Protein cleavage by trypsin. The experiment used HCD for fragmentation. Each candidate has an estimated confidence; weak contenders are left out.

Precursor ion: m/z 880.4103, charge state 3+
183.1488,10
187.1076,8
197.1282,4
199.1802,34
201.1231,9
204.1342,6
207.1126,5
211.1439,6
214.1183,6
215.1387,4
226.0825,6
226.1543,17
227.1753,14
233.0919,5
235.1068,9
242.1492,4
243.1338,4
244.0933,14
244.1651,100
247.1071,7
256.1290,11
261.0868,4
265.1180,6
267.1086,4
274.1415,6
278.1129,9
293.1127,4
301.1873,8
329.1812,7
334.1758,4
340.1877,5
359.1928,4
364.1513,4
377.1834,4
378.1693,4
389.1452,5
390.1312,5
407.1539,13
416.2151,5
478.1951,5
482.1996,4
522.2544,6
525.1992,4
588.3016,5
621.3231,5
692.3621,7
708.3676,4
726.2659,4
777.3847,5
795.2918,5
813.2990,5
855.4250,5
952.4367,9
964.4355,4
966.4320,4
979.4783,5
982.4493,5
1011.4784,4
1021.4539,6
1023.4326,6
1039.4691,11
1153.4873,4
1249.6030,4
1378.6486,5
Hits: {"IIASEH[Carbamidomethyl]EDSPLEYNEYAVYDPK": "50%", "IIASE[Carbamidomethyl]HEDSPLEYNEYAVYDPK": "20%"}
Identified fragments, taking the likeliest candidate: 183.1488: internal-PL-CO; 199.1802: a2; 207.1126: internal-YA-CO; 211.1439: internal-PL; 215.1387: internal-LE-CO; 226.0825: internal-NE-H2O; 226.1543: y2-H2O; 227.1753: b2; 235.1068: internal-YA; 243.1338: internal-LE; 244.0933: internal-NE; 244.1651: y2; 265.1180: internal-EY-CO; 278.1129: internal-YN; 293.1127: internal-EY; 334.1758: internal-YAV; 340.1877: internal-PLE; 359.1928: y3; 364.1513: internal-EYA; 389.1452: internal-EYN-H2O; 407.1539: internal-EYN; 478.1951: internal-NEYA; 482.1996: internal-ASEH[Carbamidomethyl]; 522.2544: y4; 621.3231: y5; 692.3621: y6; 708.3676: b6; 855.4250: y7; 952.4367: b8; 966.4320: y16²⁺; 1011.4784: a9; 1021.4539: b9-H2O; 1039.4691: b9; 1249.6030: b11; 1378.6486: b12